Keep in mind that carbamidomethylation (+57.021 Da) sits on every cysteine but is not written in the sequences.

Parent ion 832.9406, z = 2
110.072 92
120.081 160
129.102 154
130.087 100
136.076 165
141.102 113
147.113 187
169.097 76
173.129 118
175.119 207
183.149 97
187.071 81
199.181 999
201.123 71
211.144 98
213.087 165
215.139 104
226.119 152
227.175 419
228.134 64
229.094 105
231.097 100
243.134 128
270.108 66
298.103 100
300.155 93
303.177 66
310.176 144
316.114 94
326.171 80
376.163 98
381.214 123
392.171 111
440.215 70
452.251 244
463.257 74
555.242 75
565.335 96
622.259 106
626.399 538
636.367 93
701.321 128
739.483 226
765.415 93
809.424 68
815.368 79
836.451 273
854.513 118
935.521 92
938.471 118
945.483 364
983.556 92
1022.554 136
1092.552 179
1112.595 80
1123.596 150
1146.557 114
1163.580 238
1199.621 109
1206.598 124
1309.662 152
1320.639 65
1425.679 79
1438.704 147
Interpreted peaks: 129.102 y1-H2O | 130.087 y1-NH3 | 136.076 imm(Y) | 147.113 y1 | 199.181 a2 | 227.175 b2 | 298.103 internal EGE-H2O | 300.155 internal IEG | 310.176 y2 | 316.114 internal EGE | 381.214 y3 | 452.251 y4 | 565.335 y5 | 636.367 y6 | 765.415 y7 | 836.451 y8 | 935.521 y9 | 1022.554 y10 | 1123.596 y11 | 1309.662 y13 | 1438.704 y14
Proposed sequence: IIEGETSVAEAIAAYK (confidence 99%)
Monoisotopic mass: 1663.8669 Da
Backbone bonds with an ion: 13 of 15
Observed mass: 1663.867 Da
Residues whose order the peaks leave open: G4-E5

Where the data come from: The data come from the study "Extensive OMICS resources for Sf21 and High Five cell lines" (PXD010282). The study covers Spodoptera frugiperda and Trichoplusia ni. Recorded for this sample: strain: Sf21; material: cells; extract: tryptic peptides, high pH reversed-phase prefractionated; method: MaxQuant Andromeda peak list, HCD FTMS. Cleaved with trypsin. The peak lists were processed by MaxQuant, which moves fragments of known charge to their 1+ m/z.